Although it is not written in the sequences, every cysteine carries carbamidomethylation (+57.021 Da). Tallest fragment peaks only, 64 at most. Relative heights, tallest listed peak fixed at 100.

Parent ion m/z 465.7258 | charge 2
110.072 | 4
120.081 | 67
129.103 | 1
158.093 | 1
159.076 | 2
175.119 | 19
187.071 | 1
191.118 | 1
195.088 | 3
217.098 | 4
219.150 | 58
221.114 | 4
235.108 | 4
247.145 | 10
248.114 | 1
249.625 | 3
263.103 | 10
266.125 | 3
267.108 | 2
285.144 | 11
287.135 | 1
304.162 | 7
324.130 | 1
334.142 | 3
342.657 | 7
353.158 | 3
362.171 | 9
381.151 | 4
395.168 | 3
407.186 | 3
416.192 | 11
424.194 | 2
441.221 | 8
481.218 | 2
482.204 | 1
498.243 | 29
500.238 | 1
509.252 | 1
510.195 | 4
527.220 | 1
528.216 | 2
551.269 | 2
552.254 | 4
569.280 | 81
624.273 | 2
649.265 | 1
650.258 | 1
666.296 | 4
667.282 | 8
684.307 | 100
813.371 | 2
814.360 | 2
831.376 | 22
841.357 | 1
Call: VFDAGHER (0.99)
Modified residues: none | Chemical formula: C40H59N13O13 | Monoisotopic mass: 929.4355 Da | Mass error: +1.6 ppm | Explained intensity: 94% | Bonds covered: 7 of 7 | From protein: DNA methyltransferase 1-associated protein 1 (DMAP1, Q9NPF5) | Order taken from the database: none
Identified fragments: 175.119 = y1 | 304.162 = y2 | 441.221 = y3 | 498.243 = y4 | 249.625 = y4^2 | 569.280 = y5 | 285.144 = y5^2 | 684.307 = y6 | 342.657 = y6^2 | 831.376 = y7 | 416.192 = y7^2 | 247.145 = b2 | 362.171 = b3 | 158.093 = y1-NH3 | 287.135 = y2-NH3 | 424.194 = y3-NH3 | 481.218 = y4-NH3 | 551.269 = y5-H2O | 552.254 = y5-NH3 | 666.296 = y6-H2O | 667.282 = y6-NH3 | 334.142 = y6-NH3^2 | 813.371 = y7-H2O | 407.186 = y7-H2O^2 | 219.150 = a2 | 159.076 = internal DA-CO | 187.071 = internal DA | 195.088 = internal GH | 235.108 = internal FD-CO | 263.103 = internal FD | 266.125 = internal AGH | 267.108 = internal HE | 324.130 = internal GHE | 381.151 = internal DAGH | 395.168 = internal AGHE | 110.072 = imm. H | 120.081 = imm. F

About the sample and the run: The biological source of the sample is Homo sapiens. The spectra were recorded with HCD fragmentation.